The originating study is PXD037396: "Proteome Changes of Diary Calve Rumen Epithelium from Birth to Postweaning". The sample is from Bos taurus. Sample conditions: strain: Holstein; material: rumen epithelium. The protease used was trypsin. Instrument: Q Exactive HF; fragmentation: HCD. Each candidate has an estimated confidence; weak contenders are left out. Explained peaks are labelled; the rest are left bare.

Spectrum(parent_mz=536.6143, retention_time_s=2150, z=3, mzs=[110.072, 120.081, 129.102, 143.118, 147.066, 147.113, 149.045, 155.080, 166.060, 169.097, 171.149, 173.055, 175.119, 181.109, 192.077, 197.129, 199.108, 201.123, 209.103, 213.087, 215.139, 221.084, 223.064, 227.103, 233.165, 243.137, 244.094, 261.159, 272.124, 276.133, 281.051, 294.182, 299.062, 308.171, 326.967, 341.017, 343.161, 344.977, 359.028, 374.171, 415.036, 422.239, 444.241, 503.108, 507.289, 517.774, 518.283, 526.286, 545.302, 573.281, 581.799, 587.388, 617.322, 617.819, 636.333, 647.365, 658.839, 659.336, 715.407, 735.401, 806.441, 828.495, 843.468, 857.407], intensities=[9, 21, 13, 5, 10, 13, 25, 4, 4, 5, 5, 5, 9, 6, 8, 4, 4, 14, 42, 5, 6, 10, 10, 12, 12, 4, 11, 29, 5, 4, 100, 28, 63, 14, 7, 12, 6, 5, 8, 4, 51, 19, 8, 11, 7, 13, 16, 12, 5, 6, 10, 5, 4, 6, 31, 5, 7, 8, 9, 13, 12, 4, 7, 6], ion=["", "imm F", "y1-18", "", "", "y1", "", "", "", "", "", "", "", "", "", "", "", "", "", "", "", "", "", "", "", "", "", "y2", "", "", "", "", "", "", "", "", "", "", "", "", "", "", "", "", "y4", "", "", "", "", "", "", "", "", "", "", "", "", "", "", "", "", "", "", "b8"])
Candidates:
1. KPFQSPDGIMFVNK (very likely)
Chemical formula: C74H114N18O20S | Explained intensity: 11% | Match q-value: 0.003 | Species: Bos taurus
Apparently also in the isolation window: AHVGKPAPEFQATAVVDGAFK, charge 4, m/z 535.79; its peaks: b2 209.103, y2 294.182, b3 308.171, y4 422.239, y6 636.333, y7 735.401, y8 806.441